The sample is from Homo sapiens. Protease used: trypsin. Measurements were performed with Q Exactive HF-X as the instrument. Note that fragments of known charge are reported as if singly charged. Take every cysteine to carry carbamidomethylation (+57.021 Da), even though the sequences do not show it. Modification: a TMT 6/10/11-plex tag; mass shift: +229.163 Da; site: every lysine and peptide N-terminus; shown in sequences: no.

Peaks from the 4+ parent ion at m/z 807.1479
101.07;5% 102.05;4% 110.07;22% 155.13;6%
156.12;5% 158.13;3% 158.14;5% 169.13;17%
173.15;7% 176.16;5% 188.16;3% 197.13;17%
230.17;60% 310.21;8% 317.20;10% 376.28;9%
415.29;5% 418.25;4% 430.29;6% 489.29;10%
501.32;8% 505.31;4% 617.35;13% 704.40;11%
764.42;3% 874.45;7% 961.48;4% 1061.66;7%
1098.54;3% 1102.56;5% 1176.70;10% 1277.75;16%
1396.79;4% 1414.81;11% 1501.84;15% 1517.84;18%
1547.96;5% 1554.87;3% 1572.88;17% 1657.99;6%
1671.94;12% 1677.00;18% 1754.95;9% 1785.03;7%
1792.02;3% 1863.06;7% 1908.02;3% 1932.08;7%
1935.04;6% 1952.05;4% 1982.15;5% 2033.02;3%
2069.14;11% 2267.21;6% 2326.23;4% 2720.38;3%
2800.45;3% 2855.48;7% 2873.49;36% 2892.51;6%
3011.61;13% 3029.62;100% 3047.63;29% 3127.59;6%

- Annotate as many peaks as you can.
  cleaved tag: 230.17
Imm-H: 110.07
y8: 1677.00
y12-98: 2069.14
y4: 704.40
b1: 317.20
y1: 376.28
b3: 501.32
y5: 1061.66
y10: 1863.06
y11-98: 1932.08
b2: 430.29
y7: 1547.96
b7-98: 961.48
Imm-E: 102.05
y9: 1792.02
b8-98: 1098.54

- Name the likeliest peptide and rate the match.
  SLAFDS[Phospho]EHS[Phospho]ADEKEKPCAK (99%)

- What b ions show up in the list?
  b1, b2 and b3.

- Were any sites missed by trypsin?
  1 skipped, after K13.

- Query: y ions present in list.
  y1, y4, y5, y7, y8, y9 and y10.

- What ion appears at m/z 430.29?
  What appears at m/z 430.29 is b2, namely the first 2 residues (SL), charge 1+.